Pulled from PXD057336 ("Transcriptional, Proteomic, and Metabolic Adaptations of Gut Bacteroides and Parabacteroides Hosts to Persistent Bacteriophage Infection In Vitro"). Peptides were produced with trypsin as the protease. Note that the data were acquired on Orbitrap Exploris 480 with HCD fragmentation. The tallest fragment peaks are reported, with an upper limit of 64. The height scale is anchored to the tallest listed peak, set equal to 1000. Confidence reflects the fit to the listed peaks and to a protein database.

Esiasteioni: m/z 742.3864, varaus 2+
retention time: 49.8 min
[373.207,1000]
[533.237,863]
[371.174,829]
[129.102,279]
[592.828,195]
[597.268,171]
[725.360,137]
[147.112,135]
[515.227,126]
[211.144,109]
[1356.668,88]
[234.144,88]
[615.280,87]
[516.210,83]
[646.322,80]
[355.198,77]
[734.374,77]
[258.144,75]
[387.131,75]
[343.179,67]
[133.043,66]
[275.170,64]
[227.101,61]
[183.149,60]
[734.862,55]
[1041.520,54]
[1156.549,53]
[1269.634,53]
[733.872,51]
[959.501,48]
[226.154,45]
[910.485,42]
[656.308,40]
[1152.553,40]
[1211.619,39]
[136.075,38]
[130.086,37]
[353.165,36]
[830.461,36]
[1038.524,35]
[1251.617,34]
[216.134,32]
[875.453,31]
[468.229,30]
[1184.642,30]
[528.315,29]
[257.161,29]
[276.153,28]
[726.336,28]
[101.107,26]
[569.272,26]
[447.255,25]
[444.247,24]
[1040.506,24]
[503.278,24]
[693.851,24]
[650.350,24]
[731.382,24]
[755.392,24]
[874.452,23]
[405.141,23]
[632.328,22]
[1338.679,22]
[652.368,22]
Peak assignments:
147.112 y1
234.144 y2
447.255 y4
216.134 b2
444.247 b4
874.452 b8
129.102 y1-18
130.086 y1-17
569.272 y10-18^2
1251.617 y11-17
101.107 a1
733.872 prec-17^2
136.075 imm(Y)
734.374 prec-17^2+i
Candidates:
1) KSIDTDTLYNVSK [highly likely, 90%]
Theoretical neutral mass: 1482.7566 Da | Precursor mass error: +1.1 ppm | Bond coverage: 6 of 12 | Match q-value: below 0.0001